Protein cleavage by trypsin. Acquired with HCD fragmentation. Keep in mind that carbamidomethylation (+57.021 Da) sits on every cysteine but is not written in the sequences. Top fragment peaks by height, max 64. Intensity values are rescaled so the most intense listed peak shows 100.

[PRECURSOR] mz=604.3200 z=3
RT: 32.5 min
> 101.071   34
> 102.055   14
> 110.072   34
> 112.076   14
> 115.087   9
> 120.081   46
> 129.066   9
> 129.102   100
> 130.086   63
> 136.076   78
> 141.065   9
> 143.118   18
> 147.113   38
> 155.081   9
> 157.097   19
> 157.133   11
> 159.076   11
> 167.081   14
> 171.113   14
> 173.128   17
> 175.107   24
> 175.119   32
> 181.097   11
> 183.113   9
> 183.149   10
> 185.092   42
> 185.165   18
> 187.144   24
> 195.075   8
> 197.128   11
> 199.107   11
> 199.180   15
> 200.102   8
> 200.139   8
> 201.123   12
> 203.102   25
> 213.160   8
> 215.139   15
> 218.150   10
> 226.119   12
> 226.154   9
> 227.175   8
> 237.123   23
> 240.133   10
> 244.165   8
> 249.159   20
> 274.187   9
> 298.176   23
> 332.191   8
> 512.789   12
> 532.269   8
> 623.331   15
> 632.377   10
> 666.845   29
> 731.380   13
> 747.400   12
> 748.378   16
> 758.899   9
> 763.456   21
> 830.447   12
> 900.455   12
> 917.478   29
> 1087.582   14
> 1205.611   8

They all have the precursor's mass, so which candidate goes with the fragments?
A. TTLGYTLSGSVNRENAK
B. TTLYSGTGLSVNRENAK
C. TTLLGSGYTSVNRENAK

Select B (TTLYSGTGLSVNRENAK). Ion types: b and y; matched: 8 for A, 11 for B and 8 for C.

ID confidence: strong
Fragment ions: 129.102: y1-H2O, 136.076: immonium Y, 130.086: y1-NH3, 185.092: b2-H2O, 147.113: y1, 666.845: y13++, 917.478: y8, 203.102: b2, 175.107: a2, 298.176: b3-H2O, 748.378: y14++, 623.331: y12++, 102.055: immonium E, 1087.582: y10, 731.380: y6, 201.123: y2-NH3, 900.455: y8-NH3, 830.447: y7, 218.150: y2, 332.191: y3, 200.139: y2-H2O